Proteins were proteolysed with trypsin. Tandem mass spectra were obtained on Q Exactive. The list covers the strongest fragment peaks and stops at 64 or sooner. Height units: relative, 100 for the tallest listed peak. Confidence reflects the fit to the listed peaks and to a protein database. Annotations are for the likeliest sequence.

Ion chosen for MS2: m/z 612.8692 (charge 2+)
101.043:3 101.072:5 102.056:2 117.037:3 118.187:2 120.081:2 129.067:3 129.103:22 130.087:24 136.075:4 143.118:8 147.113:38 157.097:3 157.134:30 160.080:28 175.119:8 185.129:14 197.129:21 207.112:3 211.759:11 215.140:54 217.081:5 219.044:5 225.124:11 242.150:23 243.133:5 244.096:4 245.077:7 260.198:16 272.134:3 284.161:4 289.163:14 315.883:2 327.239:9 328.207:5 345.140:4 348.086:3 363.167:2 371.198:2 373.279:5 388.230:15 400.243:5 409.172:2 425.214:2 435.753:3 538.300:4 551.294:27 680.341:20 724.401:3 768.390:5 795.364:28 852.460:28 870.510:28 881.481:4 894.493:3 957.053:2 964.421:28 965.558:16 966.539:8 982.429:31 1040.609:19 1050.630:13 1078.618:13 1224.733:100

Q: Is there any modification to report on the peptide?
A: No, nothing to report.

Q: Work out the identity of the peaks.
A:
- 147.113: y1
- 260.198: y2
- 373.279: y3
- 870.510: y7
- 435.753: y7^2+
- 1040.609: y9
- 185.129: b2
- 242.150: b3
- 852.460: b8
- 965.558: b9
- 1078.618: b10
- 129.103: y1-H2O
- 130.087: y1-NH3
- 157.134: a2
- 1050.630: a10
- 1224.733: parent
- 724.401: internal PREDIL
- 102.056: Imm-E

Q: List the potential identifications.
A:
  ALGIPREDILK 99%